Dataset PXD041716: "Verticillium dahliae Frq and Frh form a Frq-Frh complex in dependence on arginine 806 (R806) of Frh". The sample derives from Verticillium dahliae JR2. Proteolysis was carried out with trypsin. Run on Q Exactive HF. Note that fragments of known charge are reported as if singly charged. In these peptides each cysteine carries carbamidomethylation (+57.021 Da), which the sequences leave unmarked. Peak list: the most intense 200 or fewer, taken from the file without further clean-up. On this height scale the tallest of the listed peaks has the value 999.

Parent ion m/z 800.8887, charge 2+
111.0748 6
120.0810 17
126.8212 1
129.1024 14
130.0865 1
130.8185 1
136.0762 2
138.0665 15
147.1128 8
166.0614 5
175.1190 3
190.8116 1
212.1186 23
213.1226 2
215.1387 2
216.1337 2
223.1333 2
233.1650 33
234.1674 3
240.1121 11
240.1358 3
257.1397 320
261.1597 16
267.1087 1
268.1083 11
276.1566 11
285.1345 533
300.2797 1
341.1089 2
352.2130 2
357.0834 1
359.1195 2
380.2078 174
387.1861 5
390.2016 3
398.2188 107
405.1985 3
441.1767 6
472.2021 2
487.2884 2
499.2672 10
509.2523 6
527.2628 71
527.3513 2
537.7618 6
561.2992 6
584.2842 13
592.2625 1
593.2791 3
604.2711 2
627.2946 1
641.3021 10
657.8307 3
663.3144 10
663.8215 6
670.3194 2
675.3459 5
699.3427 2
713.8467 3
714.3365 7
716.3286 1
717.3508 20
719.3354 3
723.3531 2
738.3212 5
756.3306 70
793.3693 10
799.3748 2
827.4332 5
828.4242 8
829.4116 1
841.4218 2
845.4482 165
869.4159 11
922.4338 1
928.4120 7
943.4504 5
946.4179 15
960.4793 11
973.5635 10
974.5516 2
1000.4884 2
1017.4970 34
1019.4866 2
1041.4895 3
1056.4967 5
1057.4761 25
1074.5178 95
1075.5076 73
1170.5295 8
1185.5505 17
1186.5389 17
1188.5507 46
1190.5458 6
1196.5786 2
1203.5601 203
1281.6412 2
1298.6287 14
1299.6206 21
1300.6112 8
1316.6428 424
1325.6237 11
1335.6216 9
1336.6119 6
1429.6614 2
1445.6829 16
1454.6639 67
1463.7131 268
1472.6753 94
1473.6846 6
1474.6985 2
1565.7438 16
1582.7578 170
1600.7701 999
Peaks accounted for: 147.1128 (y_1 +K), 276.1566 (y_2 +E), 405.1985 (y_3 +E), 561.2992 (y_4 +R), 675.3459 (y_5 +N), 845.4482 (y_7 +LG), 960.4793 (y_8 +D), 1017.4970 (y_9 +G), 509.2523 (y_9(2+)), 1074.5178 (y_10 +G), 537.7618 (y_10(2+)), 1203.5601 (y_11 +E), 1316.6428 (y_12 +I), 1463.7131 (y_13 +F), 285.1345 (b_2 +HF), 398.2188 (b_3 +I), 527.2628 (b_4 +E), 584.2842 (b_5 +G), 641.3021 (b_6 +G), 756.3306 (b_7 +D), 869.4159 (b_8 +L), 1196.5786 (b_11 +GNR), 1325.6237 (b_12 +E), 663.3144 (b_12(2+)), 1454.6639 (b_13 +E), 129.1024 (y_1-H2O), 130.0865 (y_1-NH3), 387.1861 (y_3-H2O), 827.4332 (y_7-H2O), 828.4242 (y_7-NH3), 943.4504 (y_8-NH3), 1185.5505 (y_11-H2O), 1186.5389 (y_11-NH3), 593.2791 (y_11-H2O(2+)), 1298.6287 (y_12-H2O), 1299.6206 (y_12-NH3), 723.3531 (y_13-H2O(2+)), 380.2078 (b_3-H2O), 738.3212 (b_7-H2O), 257.1397 (a_2), 499.2672 (a_4), 841.4218 (a_8), 1600.7701 (precursor), 233.1650 (int(FI-CO)), 261.1597 (int(FI)), 359.1195 (int(EGGD)), 390.2016 (int(FIE)), 120.0810 (Imm-F), 234.1674 (int(FI-CO) isotope), 663.8215 (b_12(2+) isotope)
Sequence: HFIEGGDLGNREEK, probability 99%
Modifications: none
Formula: C68H105N21O24
Share of listed intensity explained: 85%
Bonds covered: 13 of 13
Measured neutral mass: 1599.763 Da
Residues whose order the peaks leave open: none